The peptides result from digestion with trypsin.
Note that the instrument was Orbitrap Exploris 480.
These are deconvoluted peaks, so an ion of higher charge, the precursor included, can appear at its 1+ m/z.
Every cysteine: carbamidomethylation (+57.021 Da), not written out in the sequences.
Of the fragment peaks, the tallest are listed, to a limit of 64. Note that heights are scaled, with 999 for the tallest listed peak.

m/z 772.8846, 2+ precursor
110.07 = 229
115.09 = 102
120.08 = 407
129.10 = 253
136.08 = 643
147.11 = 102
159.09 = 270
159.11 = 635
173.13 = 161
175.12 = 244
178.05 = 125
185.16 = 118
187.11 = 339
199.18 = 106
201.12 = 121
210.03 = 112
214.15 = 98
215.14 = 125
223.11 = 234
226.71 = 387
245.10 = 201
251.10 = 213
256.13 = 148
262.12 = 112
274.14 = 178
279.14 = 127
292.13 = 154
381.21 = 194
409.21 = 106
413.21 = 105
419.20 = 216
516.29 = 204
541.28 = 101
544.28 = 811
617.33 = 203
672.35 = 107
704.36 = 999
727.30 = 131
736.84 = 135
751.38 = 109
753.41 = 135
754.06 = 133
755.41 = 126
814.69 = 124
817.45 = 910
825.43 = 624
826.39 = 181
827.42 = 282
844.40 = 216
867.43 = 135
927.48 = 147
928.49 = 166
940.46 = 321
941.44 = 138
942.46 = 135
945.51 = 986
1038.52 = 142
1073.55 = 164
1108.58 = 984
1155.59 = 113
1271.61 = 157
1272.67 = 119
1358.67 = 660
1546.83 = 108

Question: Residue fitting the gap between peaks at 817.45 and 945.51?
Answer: The distance between the peaks is 128.06, which fits the residue mass of glutamine (Q), 128.06.

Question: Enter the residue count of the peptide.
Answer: Peptide length = 13 residues.

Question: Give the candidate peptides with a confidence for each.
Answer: SVSYYQLSEELAR (prob. 99%)

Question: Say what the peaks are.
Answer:
ion	m/z
imm Y	136.08
a2	159.11
internal-LS-CO	173.13
y1	175.12
b2	187.11
internal-LS	201.12
internal-SY-CO	223.11
internal-SY	251.10
b3-H2O	256.13
b3	274.14
internal-YQ	292.13
b4-H2O	419.20
y5	617.33
y6	704.36
y7	817.45
y8-NH3	928.49
y8	945.51
y9	1108.58
y11	1358.67

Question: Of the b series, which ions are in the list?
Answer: b2 and b3.

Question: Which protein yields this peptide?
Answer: Protein furry homolog-like (FRYL, O94915), residues 1265 to 1277.

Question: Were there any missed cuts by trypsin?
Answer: Missed sites: 0.